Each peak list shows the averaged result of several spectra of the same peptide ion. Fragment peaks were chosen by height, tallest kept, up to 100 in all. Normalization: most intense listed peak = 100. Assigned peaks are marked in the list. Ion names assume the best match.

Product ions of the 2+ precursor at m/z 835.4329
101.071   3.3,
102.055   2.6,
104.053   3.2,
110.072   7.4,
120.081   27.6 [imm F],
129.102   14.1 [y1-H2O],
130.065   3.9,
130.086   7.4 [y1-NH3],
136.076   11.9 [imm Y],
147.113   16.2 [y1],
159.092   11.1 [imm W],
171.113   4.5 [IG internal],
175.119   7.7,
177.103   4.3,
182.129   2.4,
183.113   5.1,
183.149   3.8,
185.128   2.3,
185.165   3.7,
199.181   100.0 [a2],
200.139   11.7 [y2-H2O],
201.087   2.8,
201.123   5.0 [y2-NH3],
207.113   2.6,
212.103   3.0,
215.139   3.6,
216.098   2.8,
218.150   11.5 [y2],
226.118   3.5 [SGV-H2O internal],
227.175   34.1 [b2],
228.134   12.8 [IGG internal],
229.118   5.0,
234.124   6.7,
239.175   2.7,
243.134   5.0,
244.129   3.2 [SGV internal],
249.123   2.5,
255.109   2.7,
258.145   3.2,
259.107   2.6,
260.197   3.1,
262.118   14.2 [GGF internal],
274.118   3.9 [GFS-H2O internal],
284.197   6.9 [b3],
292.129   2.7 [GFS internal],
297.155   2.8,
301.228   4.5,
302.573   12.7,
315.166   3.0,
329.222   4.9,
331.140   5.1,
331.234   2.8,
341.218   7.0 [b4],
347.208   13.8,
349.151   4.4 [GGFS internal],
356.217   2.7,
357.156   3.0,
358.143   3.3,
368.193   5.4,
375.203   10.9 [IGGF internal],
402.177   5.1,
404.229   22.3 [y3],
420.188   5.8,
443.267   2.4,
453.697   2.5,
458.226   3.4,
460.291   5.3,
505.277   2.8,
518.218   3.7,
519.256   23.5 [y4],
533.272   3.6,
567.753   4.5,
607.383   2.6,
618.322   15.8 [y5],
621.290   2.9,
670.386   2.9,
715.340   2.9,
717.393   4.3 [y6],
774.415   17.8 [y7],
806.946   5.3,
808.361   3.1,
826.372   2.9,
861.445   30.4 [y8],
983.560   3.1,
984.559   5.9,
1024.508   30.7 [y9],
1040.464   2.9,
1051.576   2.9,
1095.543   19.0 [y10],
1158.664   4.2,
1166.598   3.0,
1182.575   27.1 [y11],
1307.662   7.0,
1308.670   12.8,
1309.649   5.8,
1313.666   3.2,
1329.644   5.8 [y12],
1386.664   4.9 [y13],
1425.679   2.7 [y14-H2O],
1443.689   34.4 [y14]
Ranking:
#1 IIGGFSAYSGVVDWAK, probability 99%
Mods: none | Chemical formula: C79H116N18O22 | Share of listed intensity explained: 67% | Backbone bonds with an ion: 14 of 15 | Source protein: Serine hydroxymethyltransferase (glyA, P0A825) | Residues: 170-185 | Taxon: Escherichia coli | Order not shown by the fragments: none

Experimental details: Sample from Escherichia coli. The spectra were recorded with HCD fragmentation.